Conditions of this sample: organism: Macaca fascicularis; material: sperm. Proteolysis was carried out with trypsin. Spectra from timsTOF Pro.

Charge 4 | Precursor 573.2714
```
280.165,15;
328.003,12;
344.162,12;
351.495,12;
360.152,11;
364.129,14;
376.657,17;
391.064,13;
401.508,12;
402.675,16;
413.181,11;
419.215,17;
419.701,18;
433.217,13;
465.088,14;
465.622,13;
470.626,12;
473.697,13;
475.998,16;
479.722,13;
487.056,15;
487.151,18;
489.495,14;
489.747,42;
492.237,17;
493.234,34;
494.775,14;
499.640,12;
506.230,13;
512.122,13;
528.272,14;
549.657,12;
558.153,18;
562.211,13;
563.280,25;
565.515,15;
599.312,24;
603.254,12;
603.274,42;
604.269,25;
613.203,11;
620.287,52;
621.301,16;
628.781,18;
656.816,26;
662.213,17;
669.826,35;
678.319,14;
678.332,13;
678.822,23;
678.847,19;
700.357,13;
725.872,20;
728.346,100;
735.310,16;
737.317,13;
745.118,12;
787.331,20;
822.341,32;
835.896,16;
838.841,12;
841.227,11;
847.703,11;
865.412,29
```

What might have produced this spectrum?
LREEAEHLFETLSDQMWR 0.99

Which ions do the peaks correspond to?
y2-NH3+ 344.162, y6-H2O++ 402.675, b7++ 433.217, b8++ 489.747, y3+ 492.237, b4+ 528.272, b9++ 563.280, b5+ 599.312, y4-NH3+ 603.274, y4+ 620.287, y10++ 656.816, b11-NH3++ 669.826, b11++ 678.332, a6+ 700.357, b12-H2O++ 725.872, b6+ 728.346, y5+ 735.310, y6+ 822.341, b14++ 835.896, b7+ 865.412

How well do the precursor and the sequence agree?
-12.4 ppm, based on a calculated m/z of 573.2785.

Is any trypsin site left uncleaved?
1, on the C-terminal side of R2.

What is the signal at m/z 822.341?
m/z 822.341 represents y6+, namely the last 6 residues (SDQMWR), charge 1+.

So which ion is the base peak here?
m/z 728.346 is identified as b6+, representing the first 6 residues (LREEAE), charge 1+.